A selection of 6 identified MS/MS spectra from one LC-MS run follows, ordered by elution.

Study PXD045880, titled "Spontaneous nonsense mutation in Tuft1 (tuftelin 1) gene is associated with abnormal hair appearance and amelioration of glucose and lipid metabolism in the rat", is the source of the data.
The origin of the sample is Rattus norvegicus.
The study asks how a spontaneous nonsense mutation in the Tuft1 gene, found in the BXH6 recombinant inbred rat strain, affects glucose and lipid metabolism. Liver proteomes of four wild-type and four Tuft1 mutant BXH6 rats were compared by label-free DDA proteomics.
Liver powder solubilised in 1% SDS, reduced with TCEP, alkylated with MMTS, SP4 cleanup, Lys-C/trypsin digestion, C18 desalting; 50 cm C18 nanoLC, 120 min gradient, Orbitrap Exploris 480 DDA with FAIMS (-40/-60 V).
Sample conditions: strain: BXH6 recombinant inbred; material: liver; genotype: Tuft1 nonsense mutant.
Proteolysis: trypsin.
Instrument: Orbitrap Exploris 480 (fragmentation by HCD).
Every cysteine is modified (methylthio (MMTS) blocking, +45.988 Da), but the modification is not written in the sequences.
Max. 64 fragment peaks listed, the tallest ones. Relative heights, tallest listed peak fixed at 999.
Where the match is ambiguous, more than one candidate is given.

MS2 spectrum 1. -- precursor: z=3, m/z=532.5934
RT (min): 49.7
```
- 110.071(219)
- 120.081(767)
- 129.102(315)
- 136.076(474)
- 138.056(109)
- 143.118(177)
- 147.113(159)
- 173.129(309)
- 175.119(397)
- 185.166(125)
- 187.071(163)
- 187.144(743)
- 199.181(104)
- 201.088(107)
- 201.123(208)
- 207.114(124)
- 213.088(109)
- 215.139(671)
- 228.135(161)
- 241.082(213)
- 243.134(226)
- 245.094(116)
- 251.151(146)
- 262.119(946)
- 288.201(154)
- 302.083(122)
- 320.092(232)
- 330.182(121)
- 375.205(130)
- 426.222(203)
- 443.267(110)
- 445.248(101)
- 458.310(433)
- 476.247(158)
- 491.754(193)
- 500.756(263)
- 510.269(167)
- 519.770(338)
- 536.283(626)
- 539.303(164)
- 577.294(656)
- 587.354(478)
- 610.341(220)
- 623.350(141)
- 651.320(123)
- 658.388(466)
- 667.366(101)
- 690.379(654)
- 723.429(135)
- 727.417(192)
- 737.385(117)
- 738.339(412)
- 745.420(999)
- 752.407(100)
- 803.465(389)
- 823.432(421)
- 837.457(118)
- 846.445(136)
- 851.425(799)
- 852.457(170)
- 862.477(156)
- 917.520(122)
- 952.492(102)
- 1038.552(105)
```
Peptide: EEEGIGEELAIHNR, probability 0.90
PTMs: none
Share of listed intensity explained: 12%
Bonds covered: 7 of 13
Matched peaks:
110.07: imm. H
175.12: y1
241.08: b2-H2O
426.22: y3
519.77: y9++
539.30: y4
610.34: y5
723.43: y6
852.46: y7
1038.55: y9

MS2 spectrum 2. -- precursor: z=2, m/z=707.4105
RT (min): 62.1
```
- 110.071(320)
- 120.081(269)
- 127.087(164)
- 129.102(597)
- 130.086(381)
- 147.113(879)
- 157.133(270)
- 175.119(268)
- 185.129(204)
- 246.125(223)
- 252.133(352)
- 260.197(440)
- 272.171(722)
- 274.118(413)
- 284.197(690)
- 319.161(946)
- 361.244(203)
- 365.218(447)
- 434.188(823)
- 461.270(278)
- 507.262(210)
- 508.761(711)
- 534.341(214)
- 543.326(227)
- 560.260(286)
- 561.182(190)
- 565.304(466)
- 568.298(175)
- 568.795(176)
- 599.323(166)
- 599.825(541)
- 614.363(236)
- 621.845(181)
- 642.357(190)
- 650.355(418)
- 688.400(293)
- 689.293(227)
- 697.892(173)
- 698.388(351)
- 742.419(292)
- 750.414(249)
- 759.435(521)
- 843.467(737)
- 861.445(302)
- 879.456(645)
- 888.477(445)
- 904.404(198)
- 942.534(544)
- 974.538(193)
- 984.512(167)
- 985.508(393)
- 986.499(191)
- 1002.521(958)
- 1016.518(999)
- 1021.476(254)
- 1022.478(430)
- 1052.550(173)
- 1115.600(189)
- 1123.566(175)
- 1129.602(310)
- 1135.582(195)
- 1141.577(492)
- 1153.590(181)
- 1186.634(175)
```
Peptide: LASSLVTQAPISAR, probability 0.90
PTMs: none
Share of listed intensity explained: 13%
Bonds covered: 7 of 13
Source protein: TELO2-interacting protein 1 homolog (Tti1, A6JWU6)
Matched peaks:
157.13: a2
175.12: y1
185.13: b2
543.33: y5
614.36: y6
642.36: y13-NH3++
742.42: y7
843.47: y8
942.53: y9

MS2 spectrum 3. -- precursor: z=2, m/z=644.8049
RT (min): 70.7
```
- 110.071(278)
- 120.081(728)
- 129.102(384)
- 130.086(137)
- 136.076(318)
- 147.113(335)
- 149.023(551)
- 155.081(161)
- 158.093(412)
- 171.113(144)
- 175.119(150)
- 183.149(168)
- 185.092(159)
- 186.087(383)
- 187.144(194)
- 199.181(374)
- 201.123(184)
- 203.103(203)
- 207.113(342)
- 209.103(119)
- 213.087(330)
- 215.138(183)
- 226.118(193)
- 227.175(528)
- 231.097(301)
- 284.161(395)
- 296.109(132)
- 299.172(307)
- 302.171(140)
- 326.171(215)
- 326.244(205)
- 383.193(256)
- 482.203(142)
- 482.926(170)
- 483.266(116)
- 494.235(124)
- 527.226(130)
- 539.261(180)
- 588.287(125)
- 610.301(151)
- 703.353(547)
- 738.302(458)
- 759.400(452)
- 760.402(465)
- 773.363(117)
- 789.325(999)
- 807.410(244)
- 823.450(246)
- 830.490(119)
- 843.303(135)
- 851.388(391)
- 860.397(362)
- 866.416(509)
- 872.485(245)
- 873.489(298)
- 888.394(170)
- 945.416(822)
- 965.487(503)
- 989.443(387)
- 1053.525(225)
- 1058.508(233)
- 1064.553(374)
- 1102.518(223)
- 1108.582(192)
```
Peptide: ETIGVGSYSVCK, probability 0.99
PTMs: only the fixed ones
Share of listed intensity explained: 26%
Bonds covered: 6 of 11
Source protein: Ribosomal protein S6 kinase alpha-1 (Rps6ka1, Q63531)
Matched peaks:
129.10: y1-H2O
130.09: y1-NH3
136.08: imm. Y
147.11: y1
203.10: a2
213.09: b2-H2O
231.10: b2
296.11: y2
326.17: b3-H2O
383.19: b4-H2O
789.33: y7
888.39: y8
945.42: y9
1058.51: y10

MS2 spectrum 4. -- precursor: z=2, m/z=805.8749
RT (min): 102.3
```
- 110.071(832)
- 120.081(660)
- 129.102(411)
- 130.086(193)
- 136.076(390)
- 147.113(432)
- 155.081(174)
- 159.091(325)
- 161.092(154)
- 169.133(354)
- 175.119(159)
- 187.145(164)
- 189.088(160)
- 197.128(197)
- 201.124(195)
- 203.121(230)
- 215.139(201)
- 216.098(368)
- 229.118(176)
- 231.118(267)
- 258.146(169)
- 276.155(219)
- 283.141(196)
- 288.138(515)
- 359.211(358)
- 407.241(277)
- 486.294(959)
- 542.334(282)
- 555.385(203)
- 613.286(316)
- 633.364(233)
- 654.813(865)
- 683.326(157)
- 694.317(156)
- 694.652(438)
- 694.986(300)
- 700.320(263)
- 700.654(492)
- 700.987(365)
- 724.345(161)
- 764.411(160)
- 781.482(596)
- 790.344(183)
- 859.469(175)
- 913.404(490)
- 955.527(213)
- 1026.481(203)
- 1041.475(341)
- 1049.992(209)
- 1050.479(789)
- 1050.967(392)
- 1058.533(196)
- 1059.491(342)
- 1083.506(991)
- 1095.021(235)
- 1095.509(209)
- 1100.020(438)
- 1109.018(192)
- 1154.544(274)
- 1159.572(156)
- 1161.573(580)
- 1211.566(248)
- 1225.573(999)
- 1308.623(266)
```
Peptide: STGGPGAGLCMFPLEK, probability 0.99
PTMs: only the fixed ones
Share of listed intensity explained: 36%
Bonds covered: 13 of 15
Source protein: Plexin-B2 (Plxnb2, A6K7K6)
Matched peaks:
120.08: imm. F
129.10: y1-H2O
130.09: y1-NH3
147.11: y1
161.09: a2
189.09: b2
216.10: internal-TGG
258.15: y2-H2O
276.16: y2
283.14: internal-GPGA
486.29: y4
633.36: y5
654.81: y12++
683.33: y13++
764.41: y6
913.40: y7
1026.48: y8
1083.51: y9
1154.54: y10
1211.57: y11
1308.62: y12

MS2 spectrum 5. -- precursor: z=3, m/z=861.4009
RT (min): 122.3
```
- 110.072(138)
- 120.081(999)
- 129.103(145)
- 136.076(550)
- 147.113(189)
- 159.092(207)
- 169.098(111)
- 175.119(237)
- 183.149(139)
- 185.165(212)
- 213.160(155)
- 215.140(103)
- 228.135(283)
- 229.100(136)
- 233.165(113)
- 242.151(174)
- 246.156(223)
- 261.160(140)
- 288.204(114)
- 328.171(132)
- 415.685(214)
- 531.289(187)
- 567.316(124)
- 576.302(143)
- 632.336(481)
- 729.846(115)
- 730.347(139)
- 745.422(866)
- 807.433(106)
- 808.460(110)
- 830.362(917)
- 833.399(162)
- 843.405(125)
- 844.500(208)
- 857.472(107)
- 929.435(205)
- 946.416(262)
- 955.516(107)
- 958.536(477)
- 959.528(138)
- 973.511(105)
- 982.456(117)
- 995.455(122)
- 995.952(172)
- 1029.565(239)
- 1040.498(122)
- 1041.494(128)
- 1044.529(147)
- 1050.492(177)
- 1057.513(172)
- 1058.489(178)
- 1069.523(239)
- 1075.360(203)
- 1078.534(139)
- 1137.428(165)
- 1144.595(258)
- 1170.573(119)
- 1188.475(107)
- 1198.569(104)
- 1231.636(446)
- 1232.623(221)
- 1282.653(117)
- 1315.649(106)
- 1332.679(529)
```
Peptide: LNEDMACSVAGITSDANVLTNELR, probability 0.99
PTMs: only the fixed ones
Share of listed intensity explained: 34%
Bonds covered: 13 of 23
Source protein: Proteasome subunit alpha type-4 (Psma4, P21670)
Matched peaks:
175.12: y1
228.14: b2
242.15: internal-AGI
288.20: y2
531.29: y4
632.34: y5
745.42: y6
844.50: y7
958.54: y8
1029.57: y9
1137.43: b11
1144.60: y10
1231.64: y11
1315.65: y12-NH3
1332.68: y12

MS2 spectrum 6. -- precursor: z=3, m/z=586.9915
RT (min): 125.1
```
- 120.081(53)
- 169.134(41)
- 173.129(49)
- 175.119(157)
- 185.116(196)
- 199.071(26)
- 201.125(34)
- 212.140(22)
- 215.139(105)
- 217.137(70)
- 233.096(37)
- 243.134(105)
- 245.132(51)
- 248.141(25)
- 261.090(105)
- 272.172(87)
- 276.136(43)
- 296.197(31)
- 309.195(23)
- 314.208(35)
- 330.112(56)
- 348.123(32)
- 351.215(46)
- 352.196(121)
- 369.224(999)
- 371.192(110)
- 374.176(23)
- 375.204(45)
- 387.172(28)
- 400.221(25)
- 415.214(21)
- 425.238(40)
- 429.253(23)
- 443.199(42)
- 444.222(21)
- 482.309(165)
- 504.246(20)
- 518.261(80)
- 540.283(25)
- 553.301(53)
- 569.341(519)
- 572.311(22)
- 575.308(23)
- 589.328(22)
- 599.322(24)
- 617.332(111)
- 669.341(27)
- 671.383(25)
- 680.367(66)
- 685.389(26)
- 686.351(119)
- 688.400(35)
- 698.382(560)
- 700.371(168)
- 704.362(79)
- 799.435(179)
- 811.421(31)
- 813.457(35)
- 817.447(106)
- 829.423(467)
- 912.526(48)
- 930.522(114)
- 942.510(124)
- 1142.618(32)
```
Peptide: LEQFVSILMESIPPR, probability 0.99
PTMs: none
Share of listed intensity explained: 87%
Bonds covered: 13 of 14
Source protein: Purine nucleoside phosphorylase (Pnp, P85973)
Matched peaks:
120.08: imm. F
173.13: internal-SI-CO
175.12: y1
185.12: y3++
201.13: internal-SI
215.14: a2
217.14: internal-LM-CO
233.10: internal-ME-CO
243.13: b2
245.13: internal-LM
248.14: internal-QF-CO
261.09: internal-ME
272.17: y2
276.14: internal-QF
296.20: internal-SIL-H2O
314.21: internal-SIL
330.11: internal-MES-H2O
348.12: internal-MES
351.22: y3-H2O
352.20: y3-NH3
369.22: y3
371.19: b3
374.18: internal-LME
375.20: internal-QFV
415.21: y7++
482.31: y4
504.25: internal-EQFV
518.26: b4
569.34: y5
599.32: b5-H2O
617.33: b5
680.37: y6-H2O
686.35: b6-H2O
698.38: y6
704.36: b6
799.44: b7-H2O
817.45: b7
829.42: y7
912.53: b8-H2O
930.52: b8
942.51: y8
1142.62: y10